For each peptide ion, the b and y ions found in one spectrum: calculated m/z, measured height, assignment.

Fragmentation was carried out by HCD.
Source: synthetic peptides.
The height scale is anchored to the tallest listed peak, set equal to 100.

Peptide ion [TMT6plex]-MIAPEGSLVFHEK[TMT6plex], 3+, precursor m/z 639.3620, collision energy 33
321.69 75 y3++
361.21 12 b1
376.28 54 y1
395.23 43 y4++
444.76 15 y5++
474.29 17 b2
501.30 5 y6++
505.32 100 y2
544.82 2 y7++
545.33 74 b3
573.33 6 y8++
642.38 88 y3
686.38 10 y10++
706.38 5 b11++
721.90 6 y11++
770.91 5 b12++
771.43 19 b5
789.45 73 y4
828.45 17 b6
888.51 28 y5
915.48 65 b7
1001.60 6 y6
1028.56 41 b8
1127.63 27 b9
1274.70 15 b10
1371.75 2 y10

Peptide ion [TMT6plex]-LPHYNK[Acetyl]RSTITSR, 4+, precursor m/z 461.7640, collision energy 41
175.12 15 y1
262.15 4 y2
289.19 7 b3++
343.25 100 b1
363.20 15 y3
410.74 2 y7++
427.74 3 b5++
440.31 21 b2
456.92 1 b9+++
468.92 2 y11+++
476.28 12 y4
495.79 5 y8++
552.81 20 y9++
577.37 11 b3
634.34 35 y10++
664.36 11 y6
702.87 6 y11++
751.40 3 y12++

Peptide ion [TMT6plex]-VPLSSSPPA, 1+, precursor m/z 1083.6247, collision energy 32
187.11 16 y2
284.16 100 y3
329.24 91 b1
371.19 6 y4
426.29 6 b2
539.38 17 b3
626.41 22 b4
713.44 33 b5
755.39 21 y8
800.47 67 b6
897.52 1 b7

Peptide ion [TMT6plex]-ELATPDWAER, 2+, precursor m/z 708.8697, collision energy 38
175.12 65 y1
304.16 5 y2
359.21 60 b1
375.20 6 y3
472.30 30 b2
543.33 38 b3
561.28 100 y4
644.38 38 b4
676.30 2 y5
773.36 10 y6
856.46 37 b6
874.41 4 y7
945.44 8 y8
1042.54 3 b7
1058.53 9 y9
1113.58 2 b8
1242.62 2 b9

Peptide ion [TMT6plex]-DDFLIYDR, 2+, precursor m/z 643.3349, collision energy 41
175.12 100 y1
290.15 8 y2
345.20 17 b1
453.21 9 y3
460.22 87 b2
566.29 7 y4
607.29 80 b3
679.38 6 y5
720.38 58 b4
826.45 31 y6
833.46 13 b5
941.47 15 y7
996.52 1 b6
1111.55 4 b7

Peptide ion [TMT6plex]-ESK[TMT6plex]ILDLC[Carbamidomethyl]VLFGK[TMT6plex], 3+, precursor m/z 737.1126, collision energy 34
359.21 5 b1
376.28 7 y1
402.26 6 b3++
433.30 33 y2
446.24 1 b2
458.80 10 b4++
515.34 12 b5++
572.85 100 b6++
580.37 46 y3
629.39 19 b7++
693.45 36 y4
709.41 60 b8++
758.94 31 b9++
792.52 13 y5
803.50 3 b3
815.49 20 b10++
889.02 4 b11++
916.59 3 b4
926.06 5 y12++
952.55 11 y6
1029.67 2 b5
1065.63 18 y7
1144.70 9 b6
1180.66 5 y8
1257.78 3 b7
1293.74 3 y9
1406.83 1 y10
1417.81 3 b8
1516.88 2 b9
1629.96 1 b10

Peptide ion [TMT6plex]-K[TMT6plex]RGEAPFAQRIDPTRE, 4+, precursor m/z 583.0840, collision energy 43
148.06 7 y1
251.63 1 y4++
294.22 4 b1++
304.16 4 y2
310.54 4 b4+++
334.21 3 b5+++
366.57 13 b6+++
372.27 4 b2++
405.21 2 y3
415.59 4 b7+++
439.27 3 b8+++
465.30 13 b4++
481.95 1 b9+++
500.82 11 b5++
502.26 100 y4
533.99 9 b10+++
549.35 5 b6++
571.68 3 b11+++
610.02 46 b12+++
617.29 4 y5
622.88 14 b7++
658.40 10 b8++
665.35 1 y11++
676.06 5 b14+++
700.87 1 y12++
722.43 7 b9++
730.37 4 y6
800.48 3 b10++
1085.57 2 y9

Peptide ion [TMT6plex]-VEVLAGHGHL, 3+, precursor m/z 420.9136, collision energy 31
132.10 7 y1
232.12 9 y4++
260.63 10 y5++
269.16 14 y2
296.15 11 y6++
326.18 15 y3
329.24 19 b1
352.70 4 y7++
463.24 8 y4
468.28 3 b7++
496.79 7 b8++
520.26 25 y5
557.35 100 b3
565.32 5 b9++
591.30 28 y6
670.43 30 b4
704.38 6 y7
741.47 4 b5
798.49 6 b6
935.55 1 b7
992.57 2 b8

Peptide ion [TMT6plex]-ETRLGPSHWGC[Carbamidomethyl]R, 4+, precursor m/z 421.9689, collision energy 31
175.12 36 y1
289.63 4 y4++
308.68 9 b3++
335.15 6 y2
358.16 11 y5++
359.21 16 b1
369.88 5 b8+++
392.17 86 y3
393.74 20 b5++
409.21 1 y10+++
431.90 4 b9+++
442.26 11 b6++
442.89 9 y11+++
450.20 1 y7++
450.91 2 b10+++
460.26 4 b2
478.71 6 y8++
485.78 90 b7++
535.25 4 y9++
554.31 63 b8++
578.25 100 y4
663.83 2 y11++
715.31 2 y5
802.34 2 y6
970.55 5 b7

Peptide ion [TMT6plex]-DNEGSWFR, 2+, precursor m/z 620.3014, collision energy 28
175.12 100 y1
322.19 12 y2
345.20 69 b1
459.24 15 b2
508.27 4 y3
588.28 66 b3
595.30 5 y4
645.30 21 b4
652.32 76 y5
732.34 57 b5
781.36 8 y6
895.41 51 y7
918.42 64 b6
1065.48 44 b7

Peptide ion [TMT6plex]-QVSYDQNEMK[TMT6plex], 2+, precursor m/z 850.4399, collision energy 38
358.23 100 b1
376.28 53 y1
457.30 40 b2
507.32 36 y2
544.33 28 b3
636.36 18 y3
707.39 11 b4
750.40 17 y4
822.42 51 b5
878.46 32 y5
950.48 12 b6
993.49 11 y6
1064.52 8 b7
1156.55 7 y7
1193.56 9 b8
1243.58 15 y8
1342.65 8 y9